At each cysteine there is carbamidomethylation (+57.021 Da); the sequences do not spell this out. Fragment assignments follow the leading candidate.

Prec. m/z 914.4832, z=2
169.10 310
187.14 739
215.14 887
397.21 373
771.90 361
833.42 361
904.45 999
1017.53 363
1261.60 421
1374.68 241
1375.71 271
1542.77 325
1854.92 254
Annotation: y8 (833.42), y9 +A (904.45), y10 +I (1017.53), y12 +DE (1261.60), y13 +L (1374.68), y15 +PA (1542.77), y15(2+) (771.90), b2 +TI (215.14), a2 (187.14), internal-AP (169.10), internal-PALD (397.21)
Proposed peptide: TIAPALDEIAAEMAGQVK (0.90)
Modifications: none
Chemical formula: C79H134N20O27S
Precursor error: +3.9 ppm
Bonds covered: 7 of 17
Precursor neutral mass: 1826.952 Da
Residues the ladder does not order: T1-I2, P4-A5, D7-E8, A11-K18

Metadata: Biological source: Brucella abortus. Brucella abortus was exposed for 3 h to seven single stresses (serum, nutrient starvation, acid/heat/salt/osmotic, peroxide/nitric oxide, oxygen deficiency, iron limitation, polymyxin B) and a combined multi-stress, then compared with a control grown in tryptic soy broth. Label-free proteomics quantified the proteome changes, with two biological and two technical replicates per condition. Experimental condition: strain: 104-M; material: cells. Peptides were generated by digestion with trypsin. The mass spectrometer was Q Exactive.